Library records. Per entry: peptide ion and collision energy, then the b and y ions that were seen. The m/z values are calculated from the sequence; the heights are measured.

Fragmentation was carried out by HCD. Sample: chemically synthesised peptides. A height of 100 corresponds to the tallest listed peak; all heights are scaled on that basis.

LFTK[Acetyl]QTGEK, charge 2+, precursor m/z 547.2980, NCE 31
147.113 8 <y1>
261.160 23 <b2>
276.155 2 <y2>
333.177 8 <y3>
362.207 3 <b3>
366.698 3 <y6++>
417.222 20 <y7++>
434.225 18 <y4>
490.756 19 <y8++>
562.283 20 <y5>
732.389 26 <y6>
833.436 100 <y7>
980.505 20 <y8>

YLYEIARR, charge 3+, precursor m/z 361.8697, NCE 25
175.119 4 <y1>
258.174 5 <y4++>
277.155 3 <b2>
322.696 5 <y5++>
402.257 1 <y3>
404.227 100 <y6++>
460.769 56 <y7++>
515.341 1 <y4>

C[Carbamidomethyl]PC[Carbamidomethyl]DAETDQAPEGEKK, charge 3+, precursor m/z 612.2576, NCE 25
147.113 7 <y1>
258.091 2 <b2>
275.208 9 <y2>
344.187 44 <y6++>
379.706 11 <y7++>
443.735 13 <y8++>
461.272 4 <y4>
501.249 9 <y9++>
533.148 4 <b4>
551.772 16 <y10++>
590.314 4 <y5>
604.185 9 <b5>
616.294 4 <y11++>
651.812 7 <y12++>
687.367 100 <y6>
709.326 16 <y13++>
733.228 27 <b6>
758.404 24 <y7>
789.341 16 <y14++>
834.276 13 <b7>
837.867 9 <y15++>
886.463 4 <y8>
949.303 18 <b8>
1077.361 9 <b9>
1148.398 9 <b10>

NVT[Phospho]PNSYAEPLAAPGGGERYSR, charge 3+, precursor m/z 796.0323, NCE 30
175.119 2 <y1>
214.119 10 <b2>
395.133 28 <b3>
489.741 11 <y9++>
525.260 6 <y10++>
560.778 4 <y11++>
581.315 2 <y4>
617.320 1 <y12++>
665.847 53 <y13++>
730.368 16 <y14++>
765.887 36 <y15++>
847.418 21 <y16++>
890.934 32 <y17++>
947.956 14 <y18++>
978.475 4 <y9>
996.482 100 <y19++>
1049.512 1 <y10>
1330.686 1 <y13>

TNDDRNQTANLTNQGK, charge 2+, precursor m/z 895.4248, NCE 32
147.113 17 <y1>
204.134 80 <y2>
216.098 17 <b2>
331.125 10 <b3>
332.193 52 <y3>
446.236 85 <y4>
547.283 85 <y5>
565.745 23 <b10++>
602.253 23 <b5>
622.287 30 <b11++>
660.367 31 <y6>
672.853 65 <y12++>
716.296 21 <b6>
729.832 16 <b13++>
730.366 100 <y13++>
774.410 37 <y7>
787.880 17 <y14++>
793.861 16 <b14++>
822.372 13 <b15++>
844.354 48 <b7>
845.448 22 <y8>
945.402 50 <b8>
946.495 19 <y9>
1016.439 69 <b9>
1130.482 83 <b10>
1188.597 9 <y11>
1243.566 80 <b11>
1344.614 68 <b12>
1458.657 57 <b13>
1586.715 37 <b14>
1643.737 10 <b15>

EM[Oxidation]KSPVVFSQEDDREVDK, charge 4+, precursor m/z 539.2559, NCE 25
147.113 3 <y1>
262.140 1 <y2>
295.136 3 <b5++>
344.670 7 <b6++>
381.193 5 <y6++>
394.205 6 <b7++>
407.518 2 <y10+++>
456.541 14 <y11+++>
467.739 1 <b8++>
489.563 7 <y12+++>
492.212 2 <b4>
503.228 3 <y8++>
567.257 9 <y9++>
610.773 48 <y10++>
626.646 2 <y16+++>
684.307 100 <y11++>
688.333 8 <b6>
733.842 51 <y12++>
783.376 2 <y13++>
787.402 3 <b7>